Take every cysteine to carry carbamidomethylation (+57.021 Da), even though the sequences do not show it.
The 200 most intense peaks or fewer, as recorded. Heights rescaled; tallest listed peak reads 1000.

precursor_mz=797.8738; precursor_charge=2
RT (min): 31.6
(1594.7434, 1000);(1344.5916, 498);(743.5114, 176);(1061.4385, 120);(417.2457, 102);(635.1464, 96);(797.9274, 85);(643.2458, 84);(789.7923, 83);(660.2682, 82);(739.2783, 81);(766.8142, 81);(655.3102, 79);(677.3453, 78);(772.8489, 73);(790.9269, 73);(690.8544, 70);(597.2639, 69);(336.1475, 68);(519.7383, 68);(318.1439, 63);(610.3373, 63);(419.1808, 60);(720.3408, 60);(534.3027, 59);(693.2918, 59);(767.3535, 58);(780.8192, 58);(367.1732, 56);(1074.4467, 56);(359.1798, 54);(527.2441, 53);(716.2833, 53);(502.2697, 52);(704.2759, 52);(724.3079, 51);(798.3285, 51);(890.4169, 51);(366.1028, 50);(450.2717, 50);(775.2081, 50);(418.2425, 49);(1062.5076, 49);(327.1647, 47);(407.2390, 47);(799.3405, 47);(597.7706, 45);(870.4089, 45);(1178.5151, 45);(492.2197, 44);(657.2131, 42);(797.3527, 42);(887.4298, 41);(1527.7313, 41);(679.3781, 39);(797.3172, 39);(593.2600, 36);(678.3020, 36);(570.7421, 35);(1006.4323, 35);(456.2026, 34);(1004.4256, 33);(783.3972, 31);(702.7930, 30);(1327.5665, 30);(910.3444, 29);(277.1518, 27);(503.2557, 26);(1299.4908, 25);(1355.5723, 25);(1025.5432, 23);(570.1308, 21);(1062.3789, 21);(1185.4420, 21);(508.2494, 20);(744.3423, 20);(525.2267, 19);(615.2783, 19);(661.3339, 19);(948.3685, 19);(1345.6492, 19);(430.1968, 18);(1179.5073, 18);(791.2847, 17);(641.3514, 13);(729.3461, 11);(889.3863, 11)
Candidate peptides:
1) HLPSVGDGDNADIER | probable
Monoisotopic mass: 1593.7383 Da
Error: -3.3 ppm
Explained intensity: 35%
Cleavages seen: 6 of 14
Source protein: Hepatocyte growth factor-like protein isoform X1 (LOC113050208, A0A6P6K8R4)
Location: 81-95
Fragment annotation: y3 417.2457, b5 534.3027, y12-H2O++ 615.2783, y14-H2O++ 720.3408, y14++ 729.3461, y8 889.3863, y9 1004.4256, y10 1061.4385, b12 1178.5151, y13-NH3 1327.5665, y13 1344.5916, precursor 1594.7434

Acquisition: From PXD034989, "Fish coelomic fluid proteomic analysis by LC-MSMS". Digestion protease: trypsin. Instrument for these spectra: timsTOF Pro.